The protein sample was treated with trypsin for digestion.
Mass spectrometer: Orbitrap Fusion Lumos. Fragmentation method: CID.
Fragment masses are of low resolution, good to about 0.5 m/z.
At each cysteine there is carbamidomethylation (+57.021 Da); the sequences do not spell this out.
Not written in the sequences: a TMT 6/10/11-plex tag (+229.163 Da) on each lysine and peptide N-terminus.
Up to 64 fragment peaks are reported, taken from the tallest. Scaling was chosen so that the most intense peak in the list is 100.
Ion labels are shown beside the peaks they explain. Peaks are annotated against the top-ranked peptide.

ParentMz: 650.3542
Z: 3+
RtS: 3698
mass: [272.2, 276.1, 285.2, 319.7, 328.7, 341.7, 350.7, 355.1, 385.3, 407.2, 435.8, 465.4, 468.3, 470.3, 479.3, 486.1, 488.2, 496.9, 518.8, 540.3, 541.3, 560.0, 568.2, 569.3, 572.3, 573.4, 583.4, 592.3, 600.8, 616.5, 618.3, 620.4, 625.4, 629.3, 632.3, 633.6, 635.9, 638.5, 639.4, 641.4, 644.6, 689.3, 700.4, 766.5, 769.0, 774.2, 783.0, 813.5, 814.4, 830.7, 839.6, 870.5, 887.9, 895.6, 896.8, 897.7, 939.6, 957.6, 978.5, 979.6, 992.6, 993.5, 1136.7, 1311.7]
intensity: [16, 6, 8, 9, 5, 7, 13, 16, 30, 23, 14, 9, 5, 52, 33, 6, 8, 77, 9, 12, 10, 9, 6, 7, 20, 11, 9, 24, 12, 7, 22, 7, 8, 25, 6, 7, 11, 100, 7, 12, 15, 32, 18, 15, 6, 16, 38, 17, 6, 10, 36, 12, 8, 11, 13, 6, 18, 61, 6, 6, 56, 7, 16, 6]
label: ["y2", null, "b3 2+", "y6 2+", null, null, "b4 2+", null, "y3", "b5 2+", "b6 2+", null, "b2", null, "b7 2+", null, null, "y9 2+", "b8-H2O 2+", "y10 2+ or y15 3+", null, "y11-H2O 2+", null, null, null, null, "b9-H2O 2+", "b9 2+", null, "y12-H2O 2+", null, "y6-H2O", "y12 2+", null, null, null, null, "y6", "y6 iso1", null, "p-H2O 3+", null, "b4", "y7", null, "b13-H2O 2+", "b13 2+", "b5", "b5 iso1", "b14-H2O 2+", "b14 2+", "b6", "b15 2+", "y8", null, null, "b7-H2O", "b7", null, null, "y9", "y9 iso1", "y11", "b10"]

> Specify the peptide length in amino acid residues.
16 amino acid residues.

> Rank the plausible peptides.
THTMLGSPEQPGVIPR
Probability: 99%
Not ruled out: n/a

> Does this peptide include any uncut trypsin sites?
No site was missed.

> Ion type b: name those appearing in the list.
b2, b3, b4, b5, b6, b7, b9, b10, b13, b14 and b15.